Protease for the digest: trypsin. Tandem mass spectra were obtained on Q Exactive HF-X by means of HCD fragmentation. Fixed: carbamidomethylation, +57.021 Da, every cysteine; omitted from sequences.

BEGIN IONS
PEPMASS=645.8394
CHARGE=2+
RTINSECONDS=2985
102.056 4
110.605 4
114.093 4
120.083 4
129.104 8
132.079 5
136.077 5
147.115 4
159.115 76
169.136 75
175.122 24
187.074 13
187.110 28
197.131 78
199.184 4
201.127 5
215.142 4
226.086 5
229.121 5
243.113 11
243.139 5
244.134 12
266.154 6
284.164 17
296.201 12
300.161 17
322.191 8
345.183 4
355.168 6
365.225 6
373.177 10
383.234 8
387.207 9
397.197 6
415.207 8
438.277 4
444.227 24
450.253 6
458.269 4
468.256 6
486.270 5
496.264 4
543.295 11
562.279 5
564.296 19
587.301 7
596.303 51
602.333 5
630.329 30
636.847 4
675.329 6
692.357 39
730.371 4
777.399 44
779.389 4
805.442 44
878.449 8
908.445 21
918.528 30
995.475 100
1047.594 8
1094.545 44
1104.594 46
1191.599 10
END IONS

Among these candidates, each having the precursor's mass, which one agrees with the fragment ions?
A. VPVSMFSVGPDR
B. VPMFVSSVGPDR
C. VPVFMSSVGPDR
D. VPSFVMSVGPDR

Candidate A: VPVSMFSVGPDR. Match counts for b and y ions: 13 for A, 8 for B, 10 for C and 9 for D.

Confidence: 0.99
Peak labels: 175.122 y1; 387.207 y3; 444.227 y4; 543.295 y5; 630.329 y6; 777.399 y7; 908.445 y8; 995.475 y9; 1094.545 y10; 1191.599 y11; 596.303 y11²⁺; 197.131 b2; 296.201 b3; 383.234 b4; 587.301 y11-H2O²⁺; 365.225 b4-H2O; 496.264 b5-H2O; 730.371 b7-H2O; 169.136 a2; 266.154 int. PVS-H2O; 284.164 int. PVS; 415.207 int. PVSM; 562.279 int. PVSMF; 120.083 imm F
Another precursor seems to contribute: SVGELLQNQFR (2+, m/z 645.85): 187.110 b2; 244.134 b3; 322.191 y2; 373.177 b4; 450.253 y3; 564.296 y4; 692.357 y5; 805.442 y6; 918.528 y7; 1104.594 y9